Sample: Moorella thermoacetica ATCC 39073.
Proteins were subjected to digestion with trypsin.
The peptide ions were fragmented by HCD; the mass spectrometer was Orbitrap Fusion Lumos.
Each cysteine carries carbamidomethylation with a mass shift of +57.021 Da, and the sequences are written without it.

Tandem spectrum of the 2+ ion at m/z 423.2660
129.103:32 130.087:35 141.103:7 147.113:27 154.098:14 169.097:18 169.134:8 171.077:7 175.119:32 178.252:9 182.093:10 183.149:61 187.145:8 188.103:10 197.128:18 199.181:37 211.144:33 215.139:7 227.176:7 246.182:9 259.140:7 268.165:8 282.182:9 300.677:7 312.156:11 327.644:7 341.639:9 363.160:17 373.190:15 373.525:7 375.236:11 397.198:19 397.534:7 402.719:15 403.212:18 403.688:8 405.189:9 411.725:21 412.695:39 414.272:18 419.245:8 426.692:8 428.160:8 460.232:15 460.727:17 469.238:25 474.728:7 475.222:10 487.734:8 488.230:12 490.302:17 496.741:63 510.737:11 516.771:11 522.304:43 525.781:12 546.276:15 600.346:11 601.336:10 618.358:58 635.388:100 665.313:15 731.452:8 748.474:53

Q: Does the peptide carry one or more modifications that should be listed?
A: Negative.

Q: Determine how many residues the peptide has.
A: It has 7 residues.

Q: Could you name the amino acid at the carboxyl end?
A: Arginine, written R.

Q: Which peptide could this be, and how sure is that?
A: PLLFVTR
Probability correct: 98%
Also possible: none close

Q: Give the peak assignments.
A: 175.12 (y(1)), 375.24 (y(3)), 522.30 (y(4)), 635.39 (y(5)), 748.47 (y(6)), 211.14 (b(2)), 259.14 (y(2)-NH3), 618.36 (y(5)-NH3), 731.45 (y(6)-NH3), 183.15 (a(2))

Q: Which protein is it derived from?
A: tRNA(Ile)-lysidine synthase (tilS, Q2RM96), residues 161 to 167 (not unique: other genes encoding it, 1).

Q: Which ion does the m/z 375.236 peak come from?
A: For m/z 375.236, the assignment is y(3): the last 3 residues (VTR), charge 1+.

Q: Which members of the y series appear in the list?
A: y1, y3, y4, y5 and y6.